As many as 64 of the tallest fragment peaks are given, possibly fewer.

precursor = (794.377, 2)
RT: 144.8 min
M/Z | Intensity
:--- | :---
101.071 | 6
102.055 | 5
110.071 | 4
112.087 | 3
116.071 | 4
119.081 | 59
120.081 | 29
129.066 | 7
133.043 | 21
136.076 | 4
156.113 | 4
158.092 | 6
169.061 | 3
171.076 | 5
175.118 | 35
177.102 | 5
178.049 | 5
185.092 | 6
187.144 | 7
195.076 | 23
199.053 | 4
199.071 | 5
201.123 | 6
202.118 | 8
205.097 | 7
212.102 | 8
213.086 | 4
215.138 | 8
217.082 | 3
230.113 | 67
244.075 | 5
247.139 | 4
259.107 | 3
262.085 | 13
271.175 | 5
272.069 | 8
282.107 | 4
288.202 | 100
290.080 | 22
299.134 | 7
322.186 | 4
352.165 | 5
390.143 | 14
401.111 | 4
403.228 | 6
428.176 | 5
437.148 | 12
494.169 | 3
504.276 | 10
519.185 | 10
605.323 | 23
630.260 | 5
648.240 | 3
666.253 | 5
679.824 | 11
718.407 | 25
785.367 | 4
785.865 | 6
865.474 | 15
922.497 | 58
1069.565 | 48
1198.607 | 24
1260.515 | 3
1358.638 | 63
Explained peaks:
- 288.20: y2
- 230.11: b2
- 1358.64: y11
- 922.50: y8
- 1069.57: y9
- 175.12: y1
- 120.08: Imm-F
- 718.41: y6
- 1198.61: y10
- 605.32: y5
- 290.08: internal C(+57.02)E
- 133.04: Imm-C(cam)
- 865.47: y7
- 390.14: b3
- 262.09: internal C(+57.02)E-CO
- 437.15: internal C(+57.02)EF
- 679.82: y11++
- 504.28: y4
- 519.19: b4
- 272.07: internal C(+57.02)E-H2O
- 215.14: internal LT
- 212.10: b2-H2O
- 202.12: a2
- 205.10: internal FG
- 187.14: internal LT-CO
- 403.23: y3
- 785.87: parent-NH3++
- 101.07: Imm-Q
- 158.09: y1-NH3
- 271.18: y2-NH3
- 666.25: b5
- 352.17: internal FGF
- 177.10: internal FG-CO
- 102.06: Imm-E
- 199.07: internal TD-H2O
- 213.09: b2-NH3
- 785.37: parent-H2O++
- 112.09: Imm-R-NH3
- 494.17: internal C(+57.02)EFG
- 648.24: b5-H2O
- 217.08: internal TD
Peptide matches: {"TQC(+57.02)EFGFLTTDIR": 0.99}
Modifications: carbamidomethylation on C3 | Elemental formula: C69H106N18O23S | Share of listed intensity explained: 80% | Bond coverage: 11 of 12 | Protein's organism: Brugia malayi | Stretches of unproven order: T1-Q2

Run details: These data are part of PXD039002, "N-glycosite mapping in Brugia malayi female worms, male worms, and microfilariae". Sample from Brugia malayi. Sample conditions: material: whole worms; time: adult male; treatment: PNGase F deglycosylation in 18O water; extract: total tryptic peptides (no enrichment). The digesting enzyme was trypsin. Instrument | Q Exactive.